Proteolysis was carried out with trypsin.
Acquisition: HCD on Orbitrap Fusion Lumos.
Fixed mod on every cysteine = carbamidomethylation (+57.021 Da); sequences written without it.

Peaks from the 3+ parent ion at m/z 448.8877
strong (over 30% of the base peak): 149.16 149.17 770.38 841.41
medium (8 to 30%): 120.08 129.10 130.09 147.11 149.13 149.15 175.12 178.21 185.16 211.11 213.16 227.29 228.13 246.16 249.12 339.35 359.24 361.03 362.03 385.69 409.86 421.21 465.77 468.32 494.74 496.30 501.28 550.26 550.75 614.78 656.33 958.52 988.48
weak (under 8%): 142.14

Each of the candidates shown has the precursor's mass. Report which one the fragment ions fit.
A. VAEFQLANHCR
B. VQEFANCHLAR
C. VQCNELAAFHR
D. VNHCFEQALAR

The answer is B. Compare the matched b and y ions: 3 for A, 13 for B, 2 for C and 4 for D.

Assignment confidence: 99%
Peak annotations: y1 = 175.12; y2 = 246.16; y3 = 359.24; y4 = 496.30; y5 = 656.33; y6 = 770.38; y6++ = 385.69; y7 = 841.41; y7++ = 421.21; y8 = 988.48; y8++ = 494.74; b2 = 228.13; b9++ = 550.26; y9-NH3++ = 550.75; y10-NH3++ = 614.78; b2-NH3 = 211.11; F immonium = 120.08